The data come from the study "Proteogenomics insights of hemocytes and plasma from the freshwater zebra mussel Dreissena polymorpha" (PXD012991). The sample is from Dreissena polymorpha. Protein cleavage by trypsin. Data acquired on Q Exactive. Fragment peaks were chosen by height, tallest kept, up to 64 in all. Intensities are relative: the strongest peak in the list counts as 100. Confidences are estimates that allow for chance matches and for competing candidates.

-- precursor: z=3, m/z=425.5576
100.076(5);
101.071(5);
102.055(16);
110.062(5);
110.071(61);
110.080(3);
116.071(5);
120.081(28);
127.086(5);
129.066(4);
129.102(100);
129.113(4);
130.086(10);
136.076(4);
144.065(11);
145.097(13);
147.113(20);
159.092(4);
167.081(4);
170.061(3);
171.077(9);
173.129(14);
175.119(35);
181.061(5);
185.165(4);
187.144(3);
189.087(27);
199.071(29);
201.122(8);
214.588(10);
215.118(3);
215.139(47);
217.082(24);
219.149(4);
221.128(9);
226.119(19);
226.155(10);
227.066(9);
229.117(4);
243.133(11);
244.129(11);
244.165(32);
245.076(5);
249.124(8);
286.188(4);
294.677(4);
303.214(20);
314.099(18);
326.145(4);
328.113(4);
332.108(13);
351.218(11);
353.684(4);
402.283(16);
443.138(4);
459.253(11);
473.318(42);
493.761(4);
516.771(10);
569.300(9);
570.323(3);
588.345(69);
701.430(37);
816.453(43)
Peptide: LEDTDLDAVKR (99%)
Modified residues: none | Formula: C53H91N15O21 | Calculated mass: 1273.6514 Da | Precursor mass error: -0.3 ppm | Backbone bonds with an ion: 9 of 10 | Protein: Endoplasmic reticulum transmembrane protein (DPMN_005092, A0A9D4MSU0) | Residues: 163-173 | Taxon: Dreissena polymorpha | Observed mass: 1273.651 Da | Order not shown by the fragments: L1-E2
What each peak is: Imm-E at 102.055; Imm-R at 129.113; y1 at 175.119; a2 at 215.139; b2 at 243.133; y2-NH3 at 286.188; y5++ at 294.677; y2 at 303.214; DTD-H2O internal at 314.099; DTD internal at 332.108; y6++ at 351.218; y3 at 402.283; y8++ at 459.253; y4 at 473.318; y9++ at 516.771; y5 at 588.345; y6 at 701.430; y7 at 816.453